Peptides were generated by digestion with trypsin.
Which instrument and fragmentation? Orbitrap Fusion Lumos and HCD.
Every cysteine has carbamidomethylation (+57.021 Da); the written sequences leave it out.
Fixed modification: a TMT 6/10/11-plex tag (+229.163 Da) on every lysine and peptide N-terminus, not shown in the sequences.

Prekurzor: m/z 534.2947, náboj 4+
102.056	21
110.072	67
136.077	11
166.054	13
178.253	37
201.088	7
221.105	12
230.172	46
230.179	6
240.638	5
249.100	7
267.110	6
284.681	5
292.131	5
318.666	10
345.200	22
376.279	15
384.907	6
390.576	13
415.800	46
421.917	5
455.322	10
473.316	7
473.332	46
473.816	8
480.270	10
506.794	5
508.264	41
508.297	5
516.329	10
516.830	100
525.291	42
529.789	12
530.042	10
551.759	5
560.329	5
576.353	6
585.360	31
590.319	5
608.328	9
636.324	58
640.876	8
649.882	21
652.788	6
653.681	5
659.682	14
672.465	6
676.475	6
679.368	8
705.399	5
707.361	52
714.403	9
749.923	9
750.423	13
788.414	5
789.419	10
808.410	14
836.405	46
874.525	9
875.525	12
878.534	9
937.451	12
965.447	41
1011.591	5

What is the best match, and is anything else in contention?
DYQAEEHSDKPK
Conf.: 99%
Runners-up: none close

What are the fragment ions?
imm(E) 102.056, imm(H) 110.072, imm(Y) 136.077, int(AE) 201.088, intact tag 230.172, int(EH-H2O) 249.100, int(EH) 267.110, int(YQ) 292.131, b1 345.200, y1 376.279, y6^3+ 390.576, y3^2+ 415.800, y2-H2O 455.322, y4^2+ 473.316, y2 473.332, y4^2+ isotope 473.816, a2 480.270, b2 508.264, y5^2+ 516.830, precursor-H2O^4+ 529.789, precursor-NH3^4+ 530.042, b7^2+ 551.759, int(SDK) 560.329, y6-H2O^2+ 576.353, y6^2+ 585.360, a3 608.328, b3 636.324, y7-H2O^2+ 640.876, y7^2+ 649.882, b9^2+ 652.788, a4 679.368, y8-H2O^2+ 705.399, b4 707.361, y8^2+ 714.403, y9^2+ 749.923, y9^2+ isotope 750.423, a5 808.410, b5 836.405, a6 937.451, b6 965.447

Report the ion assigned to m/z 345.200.
The peak at m/z 345.200 is assigned to b1, which represents the first residue (D), charge 1+.

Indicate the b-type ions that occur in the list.
b1, b2, b3, b4, b5, b6, b7 and b9.